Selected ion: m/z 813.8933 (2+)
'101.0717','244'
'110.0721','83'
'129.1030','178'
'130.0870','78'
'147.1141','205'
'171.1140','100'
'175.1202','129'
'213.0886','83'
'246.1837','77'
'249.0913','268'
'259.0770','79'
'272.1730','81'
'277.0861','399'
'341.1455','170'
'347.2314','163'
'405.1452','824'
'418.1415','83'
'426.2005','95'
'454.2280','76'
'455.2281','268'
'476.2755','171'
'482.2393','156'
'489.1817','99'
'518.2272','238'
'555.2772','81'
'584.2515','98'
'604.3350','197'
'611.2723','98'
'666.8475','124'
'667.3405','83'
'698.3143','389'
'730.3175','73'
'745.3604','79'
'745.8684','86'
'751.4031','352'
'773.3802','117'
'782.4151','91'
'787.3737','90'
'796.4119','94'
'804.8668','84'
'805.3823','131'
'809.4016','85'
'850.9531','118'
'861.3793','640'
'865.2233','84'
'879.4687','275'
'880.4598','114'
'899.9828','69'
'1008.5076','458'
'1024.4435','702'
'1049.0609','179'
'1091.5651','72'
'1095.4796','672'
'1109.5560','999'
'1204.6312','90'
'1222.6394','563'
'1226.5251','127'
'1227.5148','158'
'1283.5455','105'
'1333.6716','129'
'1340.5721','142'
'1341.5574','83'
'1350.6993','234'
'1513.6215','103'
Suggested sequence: M[Oxidation]EQLTEQFQETVK [very high]
Chemical formula: C69H111N17O26S
Precursor mass error: +7.0 ppm
Explained intensity: 54%
Taxon: Acididesulfobacillus acetoxydans
Observed mass: 1625.772 Da
Residues the ladder does not order: M1-E2
Assigned peaks: imm Q at 101.0717, y1-H2O at 129.1030, y1-NH3 at 130.0870, y1 at 147.1141, b2-CH4SO at 213.0886, y2 at 246.1837, a2 at 249.0913, b2-H2O at 259.0770, b2 at 277.0861, b3-CH4SO at 341.1455, y3 at 347.2314, b3 at 405.1452, y4 at 476.2755, b4 at 518.2272, y9^2 at 555.2772, y5 at 604.3350, y11-H2O^2 at 666.8475, y11-NH3^2 at 667.3405, b6-H2O at 730.3175, y6 at 751.4031, parent-NH3^2 at 805.3823, y7 at 879.4687, y8 at 1008.5076, y9 at 1109.5560, y10-H2O at 1204.6312, y10 at 1222.6394, y11-NH3 at 1333.6716, y11 at 1350.6993
Probable second peptide in the scan: LGDGGMAYYSESGYR/2 at m/z 813.35, with b2 at 171.1140, y1 at 175.1202, y4 at 482.2393, y6 at 698.3143, y7 at 861.3793, y8 at 1024.4435, y9 at 1095.4796, y10 at 1226.5251, y11 at 1283.5455, y12 at 1340.5721

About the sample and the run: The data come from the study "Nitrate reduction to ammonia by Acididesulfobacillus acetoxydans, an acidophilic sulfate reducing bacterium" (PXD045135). The sample originates from Acididesulfobacillus acetoxydans. Recorded for this sample: strain: DSM 29876; material: cells; medium: anoxic basal medium with glycerol and yeast extract; time: mid-exponential phase; treatment: nitrate as electron acceptor (20 mM nitrate). Protein cleavage by trypsin. MS2 spectra: HCD, acquired on Orbitrap Exploris 480.